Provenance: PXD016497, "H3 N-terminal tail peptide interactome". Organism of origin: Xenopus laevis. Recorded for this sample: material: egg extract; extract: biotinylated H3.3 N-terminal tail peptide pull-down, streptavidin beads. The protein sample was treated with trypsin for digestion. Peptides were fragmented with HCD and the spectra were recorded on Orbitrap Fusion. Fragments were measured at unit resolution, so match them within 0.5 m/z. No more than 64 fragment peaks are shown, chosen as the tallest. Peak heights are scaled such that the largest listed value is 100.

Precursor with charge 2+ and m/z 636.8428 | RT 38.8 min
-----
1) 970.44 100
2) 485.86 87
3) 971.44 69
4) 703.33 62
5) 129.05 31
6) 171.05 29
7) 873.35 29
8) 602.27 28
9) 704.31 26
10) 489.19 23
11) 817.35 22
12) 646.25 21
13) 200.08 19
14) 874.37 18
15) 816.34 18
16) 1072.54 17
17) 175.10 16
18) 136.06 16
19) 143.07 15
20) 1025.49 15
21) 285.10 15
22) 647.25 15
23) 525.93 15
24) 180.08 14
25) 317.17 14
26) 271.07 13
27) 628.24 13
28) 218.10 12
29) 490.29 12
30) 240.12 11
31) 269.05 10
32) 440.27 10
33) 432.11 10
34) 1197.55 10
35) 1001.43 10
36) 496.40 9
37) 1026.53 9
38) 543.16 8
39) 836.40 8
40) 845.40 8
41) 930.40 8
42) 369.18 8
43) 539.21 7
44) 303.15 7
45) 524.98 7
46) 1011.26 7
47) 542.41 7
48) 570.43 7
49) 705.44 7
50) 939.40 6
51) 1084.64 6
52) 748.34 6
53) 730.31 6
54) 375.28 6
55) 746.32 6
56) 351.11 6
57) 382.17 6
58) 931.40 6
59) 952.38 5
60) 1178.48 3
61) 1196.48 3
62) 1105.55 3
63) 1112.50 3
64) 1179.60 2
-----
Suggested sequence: STNPGITIGDVAK
Match probability: 0.99
Formula: C54H93N15O20 | Explained intensity: 61% | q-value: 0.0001
Peak labels:
218.10	y2
317.17	y3
432.11	y4
489.19	y5
602.27	y6
703.33	y7
816.34	y8
873.35	y9
970.44	y10
485.86	y10 2+
1084.64	y11
303.15	b3
129.05	y1-H2O
200.08	y2-H2O
952.38	y10-H2O
171.05	b2-H2O
285.10	b3-H2O
382.17	b4-H2O
939.40	b10-NH3
704.31	y7 isotope
874.37	y9 isotope
971.44	y10 isotope